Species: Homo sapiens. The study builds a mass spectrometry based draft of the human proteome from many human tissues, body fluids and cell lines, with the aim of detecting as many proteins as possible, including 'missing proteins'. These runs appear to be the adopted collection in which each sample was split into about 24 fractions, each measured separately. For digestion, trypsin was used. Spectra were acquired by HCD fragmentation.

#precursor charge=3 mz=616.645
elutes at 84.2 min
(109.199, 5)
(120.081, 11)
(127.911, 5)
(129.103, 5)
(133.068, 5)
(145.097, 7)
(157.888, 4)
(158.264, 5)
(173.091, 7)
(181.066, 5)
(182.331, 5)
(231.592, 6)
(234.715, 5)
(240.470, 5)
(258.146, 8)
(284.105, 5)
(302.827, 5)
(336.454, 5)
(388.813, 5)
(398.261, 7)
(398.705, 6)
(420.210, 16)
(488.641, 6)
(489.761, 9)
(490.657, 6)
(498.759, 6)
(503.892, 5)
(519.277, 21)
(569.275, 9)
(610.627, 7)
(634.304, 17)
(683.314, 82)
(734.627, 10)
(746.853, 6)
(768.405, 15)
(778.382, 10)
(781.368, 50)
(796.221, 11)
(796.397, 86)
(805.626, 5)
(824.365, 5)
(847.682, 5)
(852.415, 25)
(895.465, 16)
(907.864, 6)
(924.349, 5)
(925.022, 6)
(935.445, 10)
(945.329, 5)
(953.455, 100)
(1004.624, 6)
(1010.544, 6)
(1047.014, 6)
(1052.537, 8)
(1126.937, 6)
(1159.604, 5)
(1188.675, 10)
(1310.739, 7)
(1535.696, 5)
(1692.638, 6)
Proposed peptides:
- (+42.01)-HFLENLVTAFDVGSEK - 99%
Modifications: acetylation on the N-terminus
Formula: C84H126N20O27
Monoisotopic mass: 1846.9101 Da
Share of listed intensity explained: 69%
Bond coverage: 9 of 15
Taxon: Homo sapiens
Explained peaks: [(953.455, "y9"), (796.397, "b6"), (683.314, "b5"), (781.368, "y7"), (852.415, "y8"), (519.277, "y5"), (634.304, "y6"), (420.210, "y4"), (895.465, "b7"), (768.405, "a6"), (120.081, "Imm-F"), (935.445, "y9-H2O"), (778.382, "b6-H2O"), (489.761, "b8-H2O(2+)"), (569.275, "b4"), (1052.537, "y10"), (258.146, "y2-H2O"), (173.091, "y3-H2O(2+)"), (398.705, "b6(2+)"), (498.759, "b8(2+)"), (129.103, "y1-H2O")]